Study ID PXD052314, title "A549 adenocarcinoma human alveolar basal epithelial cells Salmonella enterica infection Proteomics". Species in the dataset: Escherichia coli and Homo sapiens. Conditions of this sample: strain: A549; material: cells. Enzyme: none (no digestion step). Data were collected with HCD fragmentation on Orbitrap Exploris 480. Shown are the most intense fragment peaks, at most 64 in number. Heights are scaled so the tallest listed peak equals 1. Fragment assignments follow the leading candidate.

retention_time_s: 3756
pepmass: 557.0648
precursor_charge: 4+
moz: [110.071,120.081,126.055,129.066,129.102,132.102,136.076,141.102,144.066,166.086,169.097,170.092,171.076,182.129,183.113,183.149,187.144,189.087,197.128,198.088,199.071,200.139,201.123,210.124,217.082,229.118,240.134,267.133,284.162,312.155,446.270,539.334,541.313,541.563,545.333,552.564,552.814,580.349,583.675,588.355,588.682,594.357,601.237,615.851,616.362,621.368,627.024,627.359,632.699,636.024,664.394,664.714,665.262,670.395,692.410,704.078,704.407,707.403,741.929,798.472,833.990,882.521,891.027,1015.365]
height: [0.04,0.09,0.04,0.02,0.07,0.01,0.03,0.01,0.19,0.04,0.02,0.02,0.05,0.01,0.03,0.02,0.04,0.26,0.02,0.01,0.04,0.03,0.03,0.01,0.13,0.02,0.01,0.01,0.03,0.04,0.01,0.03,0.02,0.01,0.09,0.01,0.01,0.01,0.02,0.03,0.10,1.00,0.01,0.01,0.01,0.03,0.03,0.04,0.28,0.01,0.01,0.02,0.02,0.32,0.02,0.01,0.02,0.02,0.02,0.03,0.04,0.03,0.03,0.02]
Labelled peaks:
y_1 +F	166.086
y_5	692.410
y_10^2+	615.851
y_15^2+	891.027
y_15^3+	594.357
y_16^3+ +D	632.699
y_17^3+ +L	670.395
y_18^3+ +T	704.078
b_2 +DT	217.082
y_12-NH3^2+	741.929
y_13-NH3^2+	798.472
y_14-NH3^2+	833.990
y_15-NH3^2+	882.521
b_2-H2O	199.071
b_3-H2O	312.155
a_2	189.087
precursor-H2O^4+	552.564
precursor-NH3^4+	552.814
internal PA-CO	141.102
internal PA	169.097
internal LD-CO	201.123
internal LD	229.118
imm(F)	120.081
y_18^3+ 13C	704.407
Ranking: {"DTLDPALLRPGRLDRKIEF": "90%"}
Mods: none
Chemical formula: C99H165N29O29
Calculated monoisotopic mass: 2224.2328 Da
Precursor mass error: -1.2 ppm
Share of listed intensity explained: 67%
Backbone bonds with an ion: 7 of 18
From protein: 26S proteasome regulatory subunit 6B (PSMC4, P43686)
Residues: 315-333
Taxon: Homo sapiens